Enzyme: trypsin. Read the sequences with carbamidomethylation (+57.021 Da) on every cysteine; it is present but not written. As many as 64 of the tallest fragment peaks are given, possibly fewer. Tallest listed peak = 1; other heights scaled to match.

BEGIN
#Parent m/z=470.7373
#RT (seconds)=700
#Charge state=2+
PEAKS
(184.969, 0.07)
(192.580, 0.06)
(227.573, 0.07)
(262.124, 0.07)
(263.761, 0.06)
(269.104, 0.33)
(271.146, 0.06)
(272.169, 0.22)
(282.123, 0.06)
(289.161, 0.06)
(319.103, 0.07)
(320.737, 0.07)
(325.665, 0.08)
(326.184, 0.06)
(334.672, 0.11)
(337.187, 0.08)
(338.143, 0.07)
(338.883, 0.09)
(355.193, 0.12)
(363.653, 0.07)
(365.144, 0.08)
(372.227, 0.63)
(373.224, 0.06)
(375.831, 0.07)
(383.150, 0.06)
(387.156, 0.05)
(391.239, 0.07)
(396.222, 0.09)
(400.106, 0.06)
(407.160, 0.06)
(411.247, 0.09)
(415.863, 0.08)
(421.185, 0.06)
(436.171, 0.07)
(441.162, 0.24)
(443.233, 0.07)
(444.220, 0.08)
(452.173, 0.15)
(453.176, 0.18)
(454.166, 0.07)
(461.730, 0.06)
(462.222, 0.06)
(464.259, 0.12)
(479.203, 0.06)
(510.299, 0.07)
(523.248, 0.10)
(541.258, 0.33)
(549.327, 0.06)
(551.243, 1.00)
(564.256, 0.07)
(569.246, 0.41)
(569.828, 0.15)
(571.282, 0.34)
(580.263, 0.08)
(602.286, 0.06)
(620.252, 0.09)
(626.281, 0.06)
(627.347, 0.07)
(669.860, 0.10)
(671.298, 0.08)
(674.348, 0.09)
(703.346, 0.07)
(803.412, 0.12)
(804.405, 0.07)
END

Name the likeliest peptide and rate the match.
1. HMNSVPQK, probable, 85%

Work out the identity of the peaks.
269.104 -> b2 | 355.193 -> y3-NH3 | 365.144 -> b3-H2O | 372.227 -> y3 | 383.150 -> b3 | 452.173 -> b4-H2O | 461.730 -> p-H2O^2 | 462.222 -> p-NH3^2 | 541.258 -> a5 | 551.243 -> b5-H2O | 569.246 -> b5 | 803.412 -> y7

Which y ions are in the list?
y3 and y7.

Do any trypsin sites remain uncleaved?
No site was missed.

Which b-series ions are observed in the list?
b2, b3 and b5.